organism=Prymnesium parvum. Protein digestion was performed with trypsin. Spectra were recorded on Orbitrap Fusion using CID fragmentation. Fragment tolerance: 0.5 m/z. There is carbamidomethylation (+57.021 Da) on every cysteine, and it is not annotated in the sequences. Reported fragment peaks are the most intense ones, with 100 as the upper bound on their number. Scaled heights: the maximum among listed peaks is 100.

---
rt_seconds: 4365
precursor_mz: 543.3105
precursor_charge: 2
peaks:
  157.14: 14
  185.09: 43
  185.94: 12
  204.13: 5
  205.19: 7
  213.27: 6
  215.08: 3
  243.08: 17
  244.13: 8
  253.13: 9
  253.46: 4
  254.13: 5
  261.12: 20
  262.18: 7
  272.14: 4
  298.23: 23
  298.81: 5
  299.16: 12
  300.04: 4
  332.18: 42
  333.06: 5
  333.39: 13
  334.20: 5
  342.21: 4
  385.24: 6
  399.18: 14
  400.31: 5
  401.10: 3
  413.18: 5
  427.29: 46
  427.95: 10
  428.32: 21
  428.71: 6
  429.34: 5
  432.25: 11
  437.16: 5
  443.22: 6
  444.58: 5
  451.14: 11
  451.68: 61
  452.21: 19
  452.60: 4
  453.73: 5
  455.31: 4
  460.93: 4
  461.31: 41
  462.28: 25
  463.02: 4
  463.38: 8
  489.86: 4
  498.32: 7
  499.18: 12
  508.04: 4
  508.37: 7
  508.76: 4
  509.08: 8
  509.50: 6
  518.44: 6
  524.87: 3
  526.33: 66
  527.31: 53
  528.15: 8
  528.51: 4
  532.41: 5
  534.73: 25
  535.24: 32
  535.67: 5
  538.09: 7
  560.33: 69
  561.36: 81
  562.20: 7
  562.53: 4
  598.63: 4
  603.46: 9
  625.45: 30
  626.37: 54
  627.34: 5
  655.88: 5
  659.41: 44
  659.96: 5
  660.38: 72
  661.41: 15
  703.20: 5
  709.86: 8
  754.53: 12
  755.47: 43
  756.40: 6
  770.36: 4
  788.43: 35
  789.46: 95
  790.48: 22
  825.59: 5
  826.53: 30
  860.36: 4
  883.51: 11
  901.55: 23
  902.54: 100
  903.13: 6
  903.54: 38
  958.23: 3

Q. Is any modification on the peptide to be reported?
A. No modifications to list.

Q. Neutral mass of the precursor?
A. The calculation (m/z − 1.00728) × 2 returns 1084.606 Da.

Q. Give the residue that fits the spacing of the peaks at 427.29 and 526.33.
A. The gap is 99.04, which matches valine (V), residue mass 99.07.

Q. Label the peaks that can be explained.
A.
* 157.14 = a2+
* 185.09 = b2+
* 204.13 = y2+
* 243.08 = y3-H2O+
* 261.12 = y3+
* 298.23 = b3+
* 332.18 = y4+
* 399.18 = a4+
* 427.29 = b4+
* 443.22 = y5-H2O+
* 461.31 = y5+
* 498.32 = a5+
* 508.37 = b5-H2O+
* 526.33 = b5+
* 560.33 = y6+
* 625.45 = b6+
* 659.41 = y7+
* 754.53 = b7+
* 770.36 = y8-H2O+
* 788.43 = y8+
* 825.59 = b8+
* 883.51 = y9-H2O+
* 901.55 = y9+

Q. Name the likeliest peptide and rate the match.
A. ALLEVVEAGGK, secure

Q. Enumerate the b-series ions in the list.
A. b2, b3, b4, b5, b6, b7 and b8.